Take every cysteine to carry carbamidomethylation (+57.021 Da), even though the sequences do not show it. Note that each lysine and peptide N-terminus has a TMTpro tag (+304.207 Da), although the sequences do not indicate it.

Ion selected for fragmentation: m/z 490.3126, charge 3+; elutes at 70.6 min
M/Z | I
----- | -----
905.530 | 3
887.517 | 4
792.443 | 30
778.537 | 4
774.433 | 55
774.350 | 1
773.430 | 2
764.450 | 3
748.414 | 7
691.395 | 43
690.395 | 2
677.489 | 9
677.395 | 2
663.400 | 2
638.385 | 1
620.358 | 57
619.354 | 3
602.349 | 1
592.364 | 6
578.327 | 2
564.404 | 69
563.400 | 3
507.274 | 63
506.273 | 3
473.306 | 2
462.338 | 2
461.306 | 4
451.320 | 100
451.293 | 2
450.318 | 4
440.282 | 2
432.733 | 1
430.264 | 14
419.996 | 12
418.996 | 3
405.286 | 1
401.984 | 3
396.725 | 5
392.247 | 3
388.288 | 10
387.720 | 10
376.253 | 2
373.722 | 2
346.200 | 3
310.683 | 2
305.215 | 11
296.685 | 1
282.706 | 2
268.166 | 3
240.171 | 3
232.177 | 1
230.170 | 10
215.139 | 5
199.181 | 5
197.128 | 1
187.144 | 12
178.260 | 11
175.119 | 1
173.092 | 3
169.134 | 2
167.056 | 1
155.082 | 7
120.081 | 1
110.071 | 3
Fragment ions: 451.320 -> y1, 564.404 -> y2, 282.706 -> y2++, 677.489 -> y3, 778.537 -> y4, 392.247 -> b1, 507.274 -> b2, 620.358 -> b3, 691.395 -> b4, 792.443 -> b5, 905.530 -> b6, 602.349 -> b3-H2O, 774.433 -> b5-H2O, 887.517 -> b6-H2O, 592.364 -> a3, 663.400 -> a4, 764.450 -> a5, 155.082 -> int. AT-H2O, 173.092 -> int. AT, 187.144 -> int. TL-CO, 197.128 -> int. TL-H2O, 215.139 -> int. TL, 305.215 -> intact tag
Assignment: SDIATLLK [99%]
Mods: only the fixed ones; Calculated mass: 1467.9158 Da; Bonds covered: 7 of 7; Source protein: Ubiquitin carboxyl-terminal hydrolase 15 (Usp15, Q8R5H1); Residues: 14-21; Protein's organism: Mus musculus

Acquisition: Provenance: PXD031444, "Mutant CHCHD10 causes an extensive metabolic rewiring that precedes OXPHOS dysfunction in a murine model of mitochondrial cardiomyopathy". Biological source: Mus musculus. Recorded for this sample: material: heart. Protease used: trypsin. Instrument and fragmentation method: Orbitrap Fusion Lumos, HCD.